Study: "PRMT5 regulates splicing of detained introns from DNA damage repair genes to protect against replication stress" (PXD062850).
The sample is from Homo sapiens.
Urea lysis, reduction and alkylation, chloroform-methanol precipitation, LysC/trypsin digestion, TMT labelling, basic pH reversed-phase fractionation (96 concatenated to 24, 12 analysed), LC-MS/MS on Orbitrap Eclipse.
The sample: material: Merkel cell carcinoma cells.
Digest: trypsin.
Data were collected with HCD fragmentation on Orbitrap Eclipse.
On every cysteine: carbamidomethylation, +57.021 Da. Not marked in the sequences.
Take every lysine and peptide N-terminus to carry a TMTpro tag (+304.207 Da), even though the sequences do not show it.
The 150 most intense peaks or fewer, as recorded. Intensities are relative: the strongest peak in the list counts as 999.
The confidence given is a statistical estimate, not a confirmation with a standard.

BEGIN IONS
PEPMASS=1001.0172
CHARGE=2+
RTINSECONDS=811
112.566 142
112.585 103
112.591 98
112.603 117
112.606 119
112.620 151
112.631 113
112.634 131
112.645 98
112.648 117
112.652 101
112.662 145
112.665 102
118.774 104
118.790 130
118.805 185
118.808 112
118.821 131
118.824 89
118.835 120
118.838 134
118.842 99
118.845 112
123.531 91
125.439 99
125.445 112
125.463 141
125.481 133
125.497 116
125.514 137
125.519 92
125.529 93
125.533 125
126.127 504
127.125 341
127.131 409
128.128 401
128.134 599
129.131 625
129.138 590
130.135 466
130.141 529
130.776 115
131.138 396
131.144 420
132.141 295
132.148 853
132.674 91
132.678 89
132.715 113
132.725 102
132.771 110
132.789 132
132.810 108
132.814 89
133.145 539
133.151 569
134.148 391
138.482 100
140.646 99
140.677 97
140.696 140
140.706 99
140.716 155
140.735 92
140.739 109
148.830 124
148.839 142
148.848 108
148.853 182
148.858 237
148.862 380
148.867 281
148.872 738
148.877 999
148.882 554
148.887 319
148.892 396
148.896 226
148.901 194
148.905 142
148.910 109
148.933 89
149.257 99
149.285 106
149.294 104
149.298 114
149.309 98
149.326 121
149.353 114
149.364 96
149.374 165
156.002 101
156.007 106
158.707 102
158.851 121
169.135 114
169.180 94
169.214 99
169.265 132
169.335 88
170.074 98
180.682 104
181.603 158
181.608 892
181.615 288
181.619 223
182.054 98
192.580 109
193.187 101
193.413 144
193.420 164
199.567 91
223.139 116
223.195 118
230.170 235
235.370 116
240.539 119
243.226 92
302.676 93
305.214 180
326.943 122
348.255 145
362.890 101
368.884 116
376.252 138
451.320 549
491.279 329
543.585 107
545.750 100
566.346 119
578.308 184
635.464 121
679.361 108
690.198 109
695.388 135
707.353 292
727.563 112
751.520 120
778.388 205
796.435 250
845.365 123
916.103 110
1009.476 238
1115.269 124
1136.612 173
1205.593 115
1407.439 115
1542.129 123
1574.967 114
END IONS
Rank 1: ADSEASSGPVTEDK (99%)
Molecular formula: C71[13C]14H139N17[15N]4O33 | Monoisotopic mass: 2000.0195 Da | Precursor mass error: +0.2 ppm | Bonds covered: 11 of 13 | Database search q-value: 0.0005 | Stretches of unproven order: S7-G8, P9-V10
Labelled peaks: y1 = 451.320; y2 = 566.346; y3 = 695.388; y4 = 796.435; y8 = 1136.612; b1 = 376.252; b2 = 491.279; b3 = 578.308; b4 = 707.353; b5 = 778.388; b8 = 1009.476; b10 = 1205.593; a1 = 348.255; a4 = 679.361; intact tag = 305.214; reporter ion = 126.127; reporter ion = 127.125; reporter ion = 127.131; reporter ion = 128.128; reporter ion = 128.134; reporter ion = 129.131; reporter ion = 129.138; reporter ion = 130.135; reporter ion = 130.141; reporter ion = 131.138; reporter ion = 131.144; reporter ion = 132.141; reporter ion = 132.148; reporter ion = 133.145; reporter ion = 133.151; reporter ion = 134.148